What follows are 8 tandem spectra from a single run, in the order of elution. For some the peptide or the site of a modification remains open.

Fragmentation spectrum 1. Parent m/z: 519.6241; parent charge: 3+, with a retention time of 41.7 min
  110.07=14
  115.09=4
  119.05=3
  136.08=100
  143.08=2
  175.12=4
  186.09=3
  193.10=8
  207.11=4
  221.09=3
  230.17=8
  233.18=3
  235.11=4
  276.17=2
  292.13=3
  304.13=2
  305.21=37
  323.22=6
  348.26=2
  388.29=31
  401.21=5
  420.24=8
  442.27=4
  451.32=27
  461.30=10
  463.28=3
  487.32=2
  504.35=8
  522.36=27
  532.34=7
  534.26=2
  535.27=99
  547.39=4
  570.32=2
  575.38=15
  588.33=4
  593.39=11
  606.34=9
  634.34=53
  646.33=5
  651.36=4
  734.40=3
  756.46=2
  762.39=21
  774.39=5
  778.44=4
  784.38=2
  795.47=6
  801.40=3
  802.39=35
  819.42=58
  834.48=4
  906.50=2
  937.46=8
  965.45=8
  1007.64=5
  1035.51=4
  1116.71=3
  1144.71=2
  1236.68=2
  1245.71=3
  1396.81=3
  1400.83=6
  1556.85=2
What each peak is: no assignments
Ranked matches: unidentified
Precursor neutral mass: 1555.850 Da

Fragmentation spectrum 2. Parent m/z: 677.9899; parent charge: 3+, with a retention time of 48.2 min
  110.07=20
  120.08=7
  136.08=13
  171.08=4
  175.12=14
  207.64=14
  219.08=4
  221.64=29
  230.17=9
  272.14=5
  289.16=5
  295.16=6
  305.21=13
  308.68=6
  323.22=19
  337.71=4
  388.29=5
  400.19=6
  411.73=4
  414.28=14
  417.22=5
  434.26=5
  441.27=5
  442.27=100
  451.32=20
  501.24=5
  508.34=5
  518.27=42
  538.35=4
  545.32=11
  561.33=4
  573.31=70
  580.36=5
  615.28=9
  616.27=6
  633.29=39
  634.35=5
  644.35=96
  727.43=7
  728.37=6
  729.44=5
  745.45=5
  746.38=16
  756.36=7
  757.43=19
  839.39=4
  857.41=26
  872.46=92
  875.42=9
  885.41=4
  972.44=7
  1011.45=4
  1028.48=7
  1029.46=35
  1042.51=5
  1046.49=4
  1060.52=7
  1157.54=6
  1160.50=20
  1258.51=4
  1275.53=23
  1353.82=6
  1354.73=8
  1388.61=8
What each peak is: {"175.12": "y1", "289.16": "y2", "417.22": "y3", "518.27": "y4", "633.29": "y5", "746.38": "y6", "875.42": "y7", "972.44": "y8", "1029.46": "y9", "1160.50": "y10", "1275.53": "y11", "1388.61": "y12", "442.27": "b1", "221.64": "b1^2", "573.31": "b2", "644.35": "b3", "757.43": "b4", "872.46": "b5", "1060.52": "b7", "1157.54": "b8", "272.14": "y2-17", "400.19": "y3-17", "501.24": "y4-17", "615.28": "y5-18", "616.27": "y5-17", "728.37": "y6-18", "857.41": "y7-18", "1011.45": "y9-18", "1258.51": "y11-17", "1042.51": "b7-18", "414.28": "a1", "545.32": "a2", "729.44": "a4", "110.07": "imm. H", "305.21": "intact tag"}
Ranked matches:
1) [TMTpro]-HMALDMGN[Ammonia-loss]EIDTQNR (likely)
Precursor neutral mass: 2030.948 Da

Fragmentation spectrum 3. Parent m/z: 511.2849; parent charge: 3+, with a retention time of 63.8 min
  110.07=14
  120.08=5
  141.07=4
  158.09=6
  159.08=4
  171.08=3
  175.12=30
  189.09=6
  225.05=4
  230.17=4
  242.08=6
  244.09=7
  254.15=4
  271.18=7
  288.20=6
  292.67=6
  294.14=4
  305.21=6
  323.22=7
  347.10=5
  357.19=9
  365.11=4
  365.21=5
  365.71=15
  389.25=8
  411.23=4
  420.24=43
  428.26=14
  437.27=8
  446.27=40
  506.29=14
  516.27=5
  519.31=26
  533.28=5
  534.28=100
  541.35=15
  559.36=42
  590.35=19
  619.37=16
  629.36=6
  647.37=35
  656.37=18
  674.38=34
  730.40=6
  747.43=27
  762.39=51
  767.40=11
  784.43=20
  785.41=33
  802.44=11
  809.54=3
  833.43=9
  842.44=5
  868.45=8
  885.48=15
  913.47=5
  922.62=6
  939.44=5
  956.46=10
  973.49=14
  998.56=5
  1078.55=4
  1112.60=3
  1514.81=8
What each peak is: {"175.12": "y1", "288.20": "y2", "389.25": "y3", "446.27": "y4", "559.36": "y5", "674.38": "y6", "802.44": "y7", "885.48": "y8", "998.56": "y9", "1112.60": "y10", "420.24": "b1", "534.28": "b2", "647.37": "b3", "730.40": "b4", "973.49": "b6", "158.09": "y1-17", "271.18": "y2-17", "428.26": "y4-18", "541.35": "y5-18", "656.37": "y6-18", "784.43": "y7-18", "785.41": "y7-17", "868.45": "y8-17", "516.27": "b2-18", "629.36": "b3-18", "956.46": "b6-17", "506.29": "a2", "619.37": "a3", "141.07": "GT-18 internal", "159.08": "GT internal", "244.09": "QD internal", "305.21": "intact tag"}
Ranked matches:
1) [TMTpro]-DNLT[Dehydrated]QDLGTLR (probable)
Molecular formula: C59[13C]7H111N17[15N]2O22
Bond coverage: 10 of 10
Source protein: Glial fibrillary acidic protein (Gfap, P47819)
Precursor neutral mass: 1530.833 Da

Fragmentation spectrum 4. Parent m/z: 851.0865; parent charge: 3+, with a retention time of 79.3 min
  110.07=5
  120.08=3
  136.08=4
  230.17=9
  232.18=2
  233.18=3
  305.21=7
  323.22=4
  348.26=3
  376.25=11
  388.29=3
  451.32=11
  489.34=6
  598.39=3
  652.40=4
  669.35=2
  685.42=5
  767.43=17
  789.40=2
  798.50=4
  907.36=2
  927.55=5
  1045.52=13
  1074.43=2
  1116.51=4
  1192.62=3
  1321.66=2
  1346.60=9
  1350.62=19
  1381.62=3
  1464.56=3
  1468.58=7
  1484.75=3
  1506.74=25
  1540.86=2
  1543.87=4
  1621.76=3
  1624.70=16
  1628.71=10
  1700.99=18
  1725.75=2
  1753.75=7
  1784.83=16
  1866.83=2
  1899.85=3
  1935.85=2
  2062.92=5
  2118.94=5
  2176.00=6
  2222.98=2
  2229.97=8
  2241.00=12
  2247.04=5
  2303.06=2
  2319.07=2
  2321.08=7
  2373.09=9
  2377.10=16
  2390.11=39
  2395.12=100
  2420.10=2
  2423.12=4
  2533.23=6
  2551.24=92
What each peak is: {"451.32": "y1", "598.39": "y2", "685.42": "y3", "798.50": "y4", "927.55": "y5", "1321.66": "y8", "1506.74": "y10", "1621.76": "y11", "1784.83": "y12", "1899.85": "y13", "2062.92": "y14", "2176.00": "y15", "376.25": "b1", "489.34": "b2", "652.40": "b3", "767.43": "b4", "1045.52": "b6", "1381.62": "b9", "1624.70": "b11", "1753.75": "b12", "1866.83": "b13", "1935.85": "b14-18", "348.26": "a1", "1725.75": "a12", "2551.24": "parent", "120.08": "imm. F", "136.08": "imm. Y", "305.21": "intact tag"}
Ranked matches:
1) [TMTpro]-ALYDYDGQEQDELSFK[TMTpro], carrying a sodium ion in place of a proton (+21.982 Da) at an undetermined site (probable)
Source protein: Protein kinase C and casein kinase substrate in neurons protein 1 (Pacsin1, Q9Z0W5)
Precursor neutral mass: 2550.238 Da

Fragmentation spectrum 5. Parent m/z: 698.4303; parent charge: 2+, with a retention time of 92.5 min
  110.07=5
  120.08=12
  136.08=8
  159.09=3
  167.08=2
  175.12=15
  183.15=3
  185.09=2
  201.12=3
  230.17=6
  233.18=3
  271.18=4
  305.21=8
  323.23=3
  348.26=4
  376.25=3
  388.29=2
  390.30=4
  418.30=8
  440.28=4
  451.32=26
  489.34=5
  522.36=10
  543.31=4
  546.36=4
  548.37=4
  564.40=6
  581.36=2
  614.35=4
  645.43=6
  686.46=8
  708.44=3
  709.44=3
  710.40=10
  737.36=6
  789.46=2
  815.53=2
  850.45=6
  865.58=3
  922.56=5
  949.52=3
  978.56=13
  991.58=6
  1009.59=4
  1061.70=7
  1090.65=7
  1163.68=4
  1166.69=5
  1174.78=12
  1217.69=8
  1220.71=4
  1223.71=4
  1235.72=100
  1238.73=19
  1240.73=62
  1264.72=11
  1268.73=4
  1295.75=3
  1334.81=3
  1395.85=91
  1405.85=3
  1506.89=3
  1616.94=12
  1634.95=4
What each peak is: {"175.12": "y1", "686.46": "y6", "978.56": "y8", "418.30": "b1", "581.36": "b2", "710.40": "b3", "922.56": "b5", "1009.59": "b6", "271.18": "y2-17", "991.58": "b6-18", "1090.65": "b7-18", "390.30": "a1", "1395.85": "parent", "136.08": "imm. Y", "305.21": "intact tag"}
Ranked matches:
1) [TMTpro]-IYEVLSVIR (confident)
Molecular formula: C59[13C]7H111N13[15N]2O17
Bond coverage: 6 of 8
Source protein: Dihydropyrimidinase-related protein 2 (Dpysl2, P47942)
Precursor neutral mass: 1394.846 Da
Peptide ends: one end was not made by the enzyme

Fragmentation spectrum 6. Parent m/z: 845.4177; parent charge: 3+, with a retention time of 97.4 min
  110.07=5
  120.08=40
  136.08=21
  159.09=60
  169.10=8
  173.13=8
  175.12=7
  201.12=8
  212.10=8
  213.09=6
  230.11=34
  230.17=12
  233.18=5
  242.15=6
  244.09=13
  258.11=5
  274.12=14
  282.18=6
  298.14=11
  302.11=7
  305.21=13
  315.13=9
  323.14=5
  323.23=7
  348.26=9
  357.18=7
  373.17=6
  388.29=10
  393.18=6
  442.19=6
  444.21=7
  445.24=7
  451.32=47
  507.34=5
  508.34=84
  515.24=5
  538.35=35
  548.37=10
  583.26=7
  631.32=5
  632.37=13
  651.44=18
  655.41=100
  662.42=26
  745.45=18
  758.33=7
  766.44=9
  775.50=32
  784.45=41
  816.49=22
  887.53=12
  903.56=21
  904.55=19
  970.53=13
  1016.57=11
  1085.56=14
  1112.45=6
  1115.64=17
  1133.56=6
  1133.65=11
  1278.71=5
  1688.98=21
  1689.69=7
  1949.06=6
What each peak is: {"451.32": "y1", "508.34": "y2", "655.41": "y3", "784.45": "y4", "970.53": "y5", "1085.56": "y6", "373.17": "b4", "766.44": "y4-18", "298.14": "b3-18", "442.19": "b5-18", "173.13": "SL-28 internal", "201.12": "SL internal", "242.15": "IQ internal", "244.09": "QD internal", "274.12": "DW-28 internal", "302.11": "DW internal", "315.13": "QDA internal", "357.18": "IQD internal", "444.21": "SIQD internal", "120.08": "imm. F", "159.09": "imm. W", "305.21": "intact tag"}
Ranked matches:
1) DSLGSFSIQDASLQDWEFGK[TMTpro] (probable)
Molecular formula: C107[13C]7H169N25[15N]2O38
Bond coverage: 7 of 19
Source protein: Tankyrase 1 binding protein 1 (Tnks1bp1, D3ZF26)
Precursor neutral mass: 2533.231 Da

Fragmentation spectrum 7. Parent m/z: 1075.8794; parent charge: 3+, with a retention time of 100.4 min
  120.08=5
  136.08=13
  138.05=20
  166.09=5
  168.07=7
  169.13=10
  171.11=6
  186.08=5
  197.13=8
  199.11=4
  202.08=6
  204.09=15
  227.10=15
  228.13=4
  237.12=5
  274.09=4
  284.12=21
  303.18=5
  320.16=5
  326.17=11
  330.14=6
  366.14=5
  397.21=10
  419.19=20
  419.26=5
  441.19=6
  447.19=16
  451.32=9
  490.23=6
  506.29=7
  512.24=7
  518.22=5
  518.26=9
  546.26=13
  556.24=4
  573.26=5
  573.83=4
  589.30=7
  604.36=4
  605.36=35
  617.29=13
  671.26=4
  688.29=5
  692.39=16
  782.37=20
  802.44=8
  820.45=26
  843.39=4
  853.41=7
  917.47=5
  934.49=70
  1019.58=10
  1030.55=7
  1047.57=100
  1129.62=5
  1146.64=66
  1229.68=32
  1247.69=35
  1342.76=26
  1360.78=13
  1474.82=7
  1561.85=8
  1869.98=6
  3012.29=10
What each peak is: {"166.09": "y1", "237.12": "y2", "782.37": "y7", "853.41": "y8", "419.26": "b1", "506.29": "b2", "605.36": "b3", "692.39": "b4", "820.45": "b5", "934.49": "b6", "1047.57": "b7", "1146.64": "b8", "1247.69": "b9", "1360.78": "b10", "1474.82": "b11", "1561.85": "b12", "802.44": "b5-18", "917.47": "b6-17", "1030.55": "b7-17", "1129.62": "b8-17", "1229.68": "b9-18", "1342.76": "b10-18", "1019.58": "a7", "169.13": "PV-28 internal", "171.11": "VA internal", "197.13": "PV internal", "199.11": "PE-28 internal", "202.08": "NS internal", "227.10": "PE internal", "228.13": "NL internal", "284.12": "PEG internal", "320.16": "GYV internal", "326.17": "IDP internal", "330.14": "SQN internal", "397.21": "PVEA internal", "441.19": "DPVE internal", "447.19": "PEGY internal", "546.26": "PEGYV internal", "617.29": "PEGYVA internal", "120.08": "imm. F", "136.08": "imm. Y"}
Ranked matches:
1) [TMTpro]-NSVSQNLVTINSGSNIDPVEAPEGYVAF (confident)
Molecular formula: C135[13C]7H222N34[15N]2O49
Bond coverage: 16 of 27
Source protein: Transferrin receptor protein 1 (Tfrc, Q99376)
Precursor neutral mass: 3224.616 Da
Peptide ends: one end was not made by the enzyme

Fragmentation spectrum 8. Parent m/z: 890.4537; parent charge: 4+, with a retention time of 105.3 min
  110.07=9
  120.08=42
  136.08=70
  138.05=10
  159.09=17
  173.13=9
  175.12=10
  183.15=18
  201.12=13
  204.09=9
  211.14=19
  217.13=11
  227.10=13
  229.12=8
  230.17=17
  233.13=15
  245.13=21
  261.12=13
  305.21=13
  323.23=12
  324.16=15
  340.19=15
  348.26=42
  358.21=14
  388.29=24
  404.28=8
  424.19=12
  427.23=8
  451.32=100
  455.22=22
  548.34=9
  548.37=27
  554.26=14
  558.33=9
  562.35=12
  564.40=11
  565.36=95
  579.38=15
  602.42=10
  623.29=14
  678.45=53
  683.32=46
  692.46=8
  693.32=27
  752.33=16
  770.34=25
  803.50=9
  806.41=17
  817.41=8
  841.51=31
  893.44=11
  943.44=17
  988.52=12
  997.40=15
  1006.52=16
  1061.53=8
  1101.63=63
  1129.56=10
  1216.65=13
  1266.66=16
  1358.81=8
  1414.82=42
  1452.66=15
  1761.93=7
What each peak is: {"451.32": "y1", "565.36": "y2", "678.45": "y3", "841.51": "y4", "1101.63": "y6", "1216.65": "y7", "201.12": "b2", "558.33": "b5", "893.44": "b8", "1006.52": "b9", "548.34": "y2-17", "427.23": "b4-18", "988.52": "b9-18", "173.13": "a2", "183.15": "LP-28 internal", "211.14": "LP internal", "217.13": "PF-28 internal", "227.10": "PE internal", "229.12": "DI internal", "233.13": "PY-28 internal", "245.13": "PF internal", "261.12": "PY internal", "324.16": "PPE internal", "340.19": "EPL internal", "358.21": "LPF internal", "424.19": "PYY internal", "455.22": "PLED internal", "554.26": "YYIN internal", "683.32": "PLEDLD internal", "693.32": "PFIYGD internal", "120.08": "imm. F", "136.08": "imm. Y", "305.21": "intact tag"}
Ranked matches:
1) SLPFIYGDIPPEMVSEPLEDLDPYYINK[TMTpro] (probable)
Molecular formula: C160[13C]7H249N31[15N]2O50S
Bond coverage: 10 of 27
Precursor neutral mass: 3557.786 Da

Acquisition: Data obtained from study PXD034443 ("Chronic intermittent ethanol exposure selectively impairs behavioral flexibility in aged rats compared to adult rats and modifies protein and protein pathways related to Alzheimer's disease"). The specimen is from Rattus norvegicus. Sample conditions: material: hippocampus; time: young adult (8 weeks old at start); tmt mix: ethanol gavage and water gavage rats; fraction: 18. Cleaved with trypsin. Measured on Q Exactive HF.